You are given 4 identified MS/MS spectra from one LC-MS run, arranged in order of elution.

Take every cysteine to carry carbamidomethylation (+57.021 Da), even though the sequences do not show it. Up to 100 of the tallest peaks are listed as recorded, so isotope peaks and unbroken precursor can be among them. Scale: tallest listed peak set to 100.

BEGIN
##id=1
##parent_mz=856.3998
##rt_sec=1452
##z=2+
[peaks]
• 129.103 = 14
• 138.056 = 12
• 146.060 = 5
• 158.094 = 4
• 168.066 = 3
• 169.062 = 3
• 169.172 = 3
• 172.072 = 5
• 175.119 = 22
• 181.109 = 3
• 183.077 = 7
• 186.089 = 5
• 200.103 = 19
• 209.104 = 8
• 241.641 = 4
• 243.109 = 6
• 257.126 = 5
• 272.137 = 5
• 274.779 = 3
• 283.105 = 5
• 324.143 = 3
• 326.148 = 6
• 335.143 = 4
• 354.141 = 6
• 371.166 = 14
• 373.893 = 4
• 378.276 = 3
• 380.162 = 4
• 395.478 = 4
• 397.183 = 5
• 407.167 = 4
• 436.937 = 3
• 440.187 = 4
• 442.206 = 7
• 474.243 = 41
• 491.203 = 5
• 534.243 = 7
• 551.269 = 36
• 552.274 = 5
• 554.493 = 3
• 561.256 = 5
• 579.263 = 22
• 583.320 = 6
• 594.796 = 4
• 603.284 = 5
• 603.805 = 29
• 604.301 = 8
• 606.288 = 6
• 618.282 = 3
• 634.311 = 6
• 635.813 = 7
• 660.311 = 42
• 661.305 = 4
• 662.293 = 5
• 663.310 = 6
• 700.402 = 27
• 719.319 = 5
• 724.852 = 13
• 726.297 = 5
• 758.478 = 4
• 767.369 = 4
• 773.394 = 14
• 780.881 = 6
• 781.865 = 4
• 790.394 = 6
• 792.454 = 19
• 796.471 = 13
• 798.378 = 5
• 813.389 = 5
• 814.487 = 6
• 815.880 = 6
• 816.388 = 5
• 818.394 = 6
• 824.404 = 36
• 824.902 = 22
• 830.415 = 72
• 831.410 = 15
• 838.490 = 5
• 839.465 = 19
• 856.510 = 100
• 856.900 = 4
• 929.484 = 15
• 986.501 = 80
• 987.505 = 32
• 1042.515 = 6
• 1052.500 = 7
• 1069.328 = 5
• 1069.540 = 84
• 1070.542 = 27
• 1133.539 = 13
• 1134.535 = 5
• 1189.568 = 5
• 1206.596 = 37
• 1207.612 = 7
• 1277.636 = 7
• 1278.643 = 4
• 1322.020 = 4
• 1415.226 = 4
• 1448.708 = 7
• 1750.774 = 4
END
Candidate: AQGNAHM(ox)GVGIGEGQNR [99%]
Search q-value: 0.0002
Fragment annotation: [(175.119, "y1"), (474.243, "y4"), (603.284, "y5"), (660.311, "y6"), (773.394, "y7"), (830.415, "y8"), (929.484, "y9"), (986.501, "y10"), (1133.539, "y11"), (635.813, "y12^2"), (200.103, "b2"), (257.126, "b3"), (371.166, "b4"), (442.206, "b5"), (579.263, "b6"), (726.297, "b7"), (1052.500, "b11"), (158.094, "y1-NH3"), (272.137, "y2-NH3"), (813.389, "y8-NH3"), (1069.540, "y11-CH4SO"), (1206.596, "y12-CH4SO"), (603.805, "y12-CH4SO^2"), (1277.636, "y13-CH4SO"), (1448.708, "y15-CH4SO"), (183.077, "b2-NH3"), (354.141, "b4-NH3"), (561.256, "b6-H2O"), (719.319, "b8-CH4SO"), (818.394, "b9-CH4SO"), (551.269, "a6"), (824.404, "prec-CH4SO^2"), (172.072, "int(GN)"), (181.109, "int(AH-CO)"), (186.089, "int(QG)"), (209.104, "int(AH)"), (243.109, "int(QN)"), (552.274, "a6 isotope"), (824.902, "prec-CH4SO^2 isotope"), (987.505, "y10 isotope"), (1070.542, "y11-CH4SO isotope"), (1134.535, "y11 isotope"), (1278.643, "y13-CH4SO isotope")]

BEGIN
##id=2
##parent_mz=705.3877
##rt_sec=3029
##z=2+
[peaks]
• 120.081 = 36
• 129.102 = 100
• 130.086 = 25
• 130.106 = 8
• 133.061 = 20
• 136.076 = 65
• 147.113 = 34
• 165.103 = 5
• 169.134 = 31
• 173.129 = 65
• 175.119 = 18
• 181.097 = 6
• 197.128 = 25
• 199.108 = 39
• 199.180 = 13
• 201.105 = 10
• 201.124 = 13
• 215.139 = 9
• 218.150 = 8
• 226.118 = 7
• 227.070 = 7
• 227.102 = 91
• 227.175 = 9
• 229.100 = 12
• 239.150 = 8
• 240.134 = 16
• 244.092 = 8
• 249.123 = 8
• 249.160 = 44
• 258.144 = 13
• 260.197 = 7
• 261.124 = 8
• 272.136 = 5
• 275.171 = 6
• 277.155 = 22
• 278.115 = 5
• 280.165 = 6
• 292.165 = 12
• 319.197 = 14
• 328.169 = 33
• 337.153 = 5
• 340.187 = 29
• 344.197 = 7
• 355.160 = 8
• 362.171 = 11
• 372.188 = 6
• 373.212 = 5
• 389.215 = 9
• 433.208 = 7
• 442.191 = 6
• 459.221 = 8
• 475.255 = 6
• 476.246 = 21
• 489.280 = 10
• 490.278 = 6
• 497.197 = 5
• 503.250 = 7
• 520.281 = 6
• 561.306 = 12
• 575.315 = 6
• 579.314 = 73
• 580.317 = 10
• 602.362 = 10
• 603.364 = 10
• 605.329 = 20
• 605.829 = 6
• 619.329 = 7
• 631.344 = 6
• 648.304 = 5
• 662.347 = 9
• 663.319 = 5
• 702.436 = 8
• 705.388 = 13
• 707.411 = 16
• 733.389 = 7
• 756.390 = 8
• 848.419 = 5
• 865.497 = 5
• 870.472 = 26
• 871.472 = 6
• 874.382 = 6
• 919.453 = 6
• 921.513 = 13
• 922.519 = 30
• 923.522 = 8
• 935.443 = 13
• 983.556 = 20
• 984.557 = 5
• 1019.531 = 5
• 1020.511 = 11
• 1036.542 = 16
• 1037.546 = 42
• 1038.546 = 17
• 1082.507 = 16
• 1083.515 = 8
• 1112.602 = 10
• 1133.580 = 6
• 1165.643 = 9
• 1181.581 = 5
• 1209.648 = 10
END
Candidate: SLPEIYKPYTAK [99%]
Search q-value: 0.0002
Fragment annotation: [(147.113, "y1"), (218.150, "y2"), (319.197, "y3"), (579.314, "y5"), (707.411, "y6"), (870.472, "y7"), (983.556, "y8"), (1112.602, "y9"), (1209.648, "y10"), (605.329, "y10^2"), (201.124, "b2"), (129.102, "y1-H2O"), (130.086, "y1-NH3"), (561.306, "y5-H2O"), (280.165, "b3-H2O"), (173.129, "a2"), (705.388, "prec^2"), (340.187, "int(LPE)"), (362.171, "int(PYT)"), (433.208, "int(PYTA)"), (503.250, "int(PEIY)"), (631.344, "int(PEIYK)"), (136.076, "immonium Y"), (130.106, "y1-H2O isotope"), (580.317, "y5 isotope"), (605.829, "y10^2 isotope"), (871.472, "y7 isotope"), (984.557, "y8 isotope")]
Likely co-fragmented peptide: MPVFSDASVSNQK (2+, m/z 705.34): b2 229.100, y2 275.171, b3 328.169, y3 389.215, y4 476.246, y5 575.315, y6 662.347, y7 733.389, y9 935.443, y10 1082.507, y11 1181.581

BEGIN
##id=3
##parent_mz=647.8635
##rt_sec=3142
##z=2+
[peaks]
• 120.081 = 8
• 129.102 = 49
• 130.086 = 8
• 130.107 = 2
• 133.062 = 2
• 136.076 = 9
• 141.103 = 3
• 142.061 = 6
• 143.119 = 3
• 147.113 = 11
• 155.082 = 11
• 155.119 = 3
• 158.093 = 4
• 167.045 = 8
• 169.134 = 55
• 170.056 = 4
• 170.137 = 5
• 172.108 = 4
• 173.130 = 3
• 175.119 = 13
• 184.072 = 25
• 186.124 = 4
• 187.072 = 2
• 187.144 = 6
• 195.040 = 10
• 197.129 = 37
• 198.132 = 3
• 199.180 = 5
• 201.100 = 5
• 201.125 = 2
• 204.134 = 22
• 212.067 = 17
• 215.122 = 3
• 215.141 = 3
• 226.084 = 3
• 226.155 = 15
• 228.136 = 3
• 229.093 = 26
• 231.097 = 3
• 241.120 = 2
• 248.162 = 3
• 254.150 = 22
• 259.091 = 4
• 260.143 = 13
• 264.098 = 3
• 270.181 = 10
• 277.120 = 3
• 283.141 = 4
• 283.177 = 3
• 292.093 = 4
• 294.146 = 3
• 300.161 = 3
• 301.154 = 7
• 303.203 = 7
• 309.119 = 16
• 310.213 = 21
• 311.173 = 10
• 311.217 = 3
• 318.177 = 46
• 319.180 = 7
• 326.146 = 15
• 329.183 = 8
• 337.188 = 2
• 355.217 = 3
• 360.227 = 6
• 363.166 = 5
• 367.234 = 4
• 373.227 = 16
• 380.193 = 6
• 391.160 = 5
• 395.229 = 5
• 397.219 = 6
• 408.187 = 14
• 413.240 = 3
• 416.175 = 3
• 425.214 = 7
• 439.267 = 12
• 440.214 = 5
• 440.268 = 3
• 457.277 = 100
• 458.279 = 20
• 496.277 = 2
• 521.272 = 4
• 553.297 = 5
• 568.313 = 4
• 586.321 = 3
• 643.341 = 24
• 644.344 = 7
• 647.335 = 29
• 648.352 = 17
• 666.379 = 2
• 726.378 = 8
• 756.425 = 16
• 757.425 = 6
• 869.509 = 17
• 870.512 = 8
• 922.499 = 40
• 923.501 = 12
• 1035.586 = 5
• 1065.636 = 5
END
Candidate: NNPVLIGEPGVGK isolated at M+1 [90%]
Fragment annotation: [(147.113, "y1"), (204.134, "y2"), (303.203, "y3"), (360.227, "y4"), (457.277, "y5"), (586.321, "y6"), (643.341, "y7"), (756.425, "y8"), (869.509, "y9"), (1065.636, "y11"), (229.093, "b2"), (326.146, "b3"), (425.214, "b4"), (129.102, "y1-H2O"), (130.086, "y1-NH3"), (186.124, "y2-H2O"), (568.313, "y6-H2O"), (212.067, "b2-NH3"), (309.119, "b3-NH3"), (408.187, "b4-NH3"), (521.272, "b5-NH3"), (201.100, "a2"), (397.219, "a4"), (254.150, "int(PGV)"), (310.213, "int(PVL)"), (311.173, "int(NPV)"), (413.240, "int(LIGE)"), (130.107, "y1-H2O isotope"), (311.217, "int(PVL) isotope"), (458.279, "y5 isotope"), (644.344, "y7 isotope"), (757.425, "y8 isotope"), (870.512, "y9 isotope")]

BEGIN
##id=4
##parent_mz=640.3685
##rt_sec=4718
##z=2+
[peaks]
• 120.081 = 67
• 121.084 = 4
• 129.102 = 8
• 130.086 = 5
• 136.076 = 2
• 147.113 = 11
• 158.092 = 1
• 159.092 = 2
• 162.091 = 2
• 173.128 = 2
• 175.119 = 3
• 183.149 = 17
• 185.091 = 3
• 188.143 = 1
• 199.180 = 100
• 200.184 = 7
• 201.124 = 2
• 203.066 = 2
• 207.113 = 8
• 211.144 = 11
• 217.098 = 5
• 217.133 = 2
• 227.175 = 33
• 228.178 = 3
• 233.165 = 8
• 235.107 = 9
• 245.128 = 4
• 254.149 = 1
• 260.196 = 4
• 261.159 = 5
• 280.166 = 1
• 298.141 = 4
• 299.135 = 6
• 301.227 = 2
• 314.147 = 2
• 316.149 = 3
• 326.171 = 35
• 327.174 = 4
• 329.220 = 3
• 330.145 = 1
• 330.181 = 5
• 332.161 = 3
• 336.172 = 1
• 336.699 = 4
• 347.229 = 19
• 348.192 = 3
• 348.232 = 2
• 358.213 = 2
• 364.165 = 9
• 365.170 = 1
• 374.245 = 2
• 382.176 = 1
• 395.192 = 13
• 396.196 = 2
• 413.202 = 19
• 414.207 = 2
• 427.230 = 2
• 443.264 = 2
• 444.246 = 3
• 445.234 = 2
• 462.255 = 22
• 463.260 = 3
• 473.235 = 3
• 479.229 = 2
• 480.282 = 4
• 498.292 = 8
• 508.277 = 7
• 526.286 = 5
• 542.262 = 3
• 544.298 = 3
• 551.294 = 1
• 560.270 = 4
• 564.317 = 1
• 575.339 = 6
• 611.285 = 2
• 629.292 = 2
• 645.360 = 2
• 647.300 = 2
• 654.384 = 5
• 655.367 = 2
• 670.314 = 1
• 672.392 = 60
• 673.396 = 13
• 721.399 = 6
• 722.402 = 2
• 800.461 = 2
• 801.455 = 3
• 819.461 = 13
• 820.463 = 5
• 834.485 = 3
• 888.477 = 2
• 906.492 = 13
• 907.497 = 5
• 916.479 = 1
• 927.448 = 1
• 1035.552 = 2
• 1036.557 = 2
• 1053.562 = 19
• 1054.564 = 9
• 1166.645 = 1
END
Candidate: IIFSFPIDSLK [99%]
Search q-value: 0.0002
Fragment annotation: [(147.113, "y1"), (260.196, "y2"), (347.229, "y3"), (462.255, "y4"), (575.339, "y5"), (672.392, "y6"), (336.699, "y6^2"), (819.461, "y7"), (906.492, "y8"), (1053.562, "y9"), (1166.645, "y10"), (227.175, "b2"), (374.245, "b3"), (129.102, "y1-H2O"), (130.086, "y1-NH3"), (329.220, "y3-H2O"), (444.246, "y4-H2O"), (445.234, "y4-NH3"), (654.384, "y6-H2O"), (655.367, "y6-NH3"), (801.455, "y7-H2O"), (888.477, "y8-H2O"), (1035.552, "y9-H2O"), (443.264, "b4-H2O"), (199.180, "a2"), (173.128, "int(SL-CO)"), (183.149, "int(PI-CO)"), (201.124, "int(SL)"), (203.066, "int(DS)"), (207.113, "int(FS-CO)"), (211.144, "int(PI)"), (217.098, "int(FS-H2O)"), (217.133, "int(FP-CO)"), (233.165, "int(IF-CO)"), (235.107, "int(FS)"), (245.128, "int(FP)"), (261.159, "int(IF)"), (298.141, "int(IDS-H2O)"), (316.149, "int(IDS)"), (326.171, "int(PID)"), (330.181, "int(IFS-H2O)"), (332.161, "int(SFP)"), (348.192, "int(IFS)"), (358.213, "int(FPI)"), (364.165, "int(FSF-H2O)"), (382.176, "int(FSF)"), (413.202, "int(PIDS)"), (479.229, "int(FSFP)"), (526.286, "int(PIDSL)"), (120.081, "immonium F"), (121.084, "immonium F isotope"), (200.184, "a2 isotope"), (228.178, "b2 isotope"), (327.174, "int(PID) isotope"), (348.232, "y3 isotope"), (365.170, "int(FSF-H2O) isotope"), (414.207, "int(PIDS) isotope"), (463.260, "y4 isotope"), (673.396, "y6 isotope"), (820.463, "y7 isotope"), (907.497, "y8 isotope"), (1036.557, "y9-H2O isotope"), (1054.564, "y9 isotope")]

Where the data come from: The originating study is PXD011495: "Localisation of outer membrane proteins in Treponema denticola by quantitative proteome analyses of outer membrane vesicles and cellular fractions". Species sampled: Treponema denticola ATCC 35405. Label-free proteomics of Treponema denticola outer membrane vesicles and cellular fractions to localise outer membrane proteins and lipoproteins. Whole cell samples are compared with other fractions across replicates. The proteins were cleaved with trypsin. Note that the instrument was Q Exactive.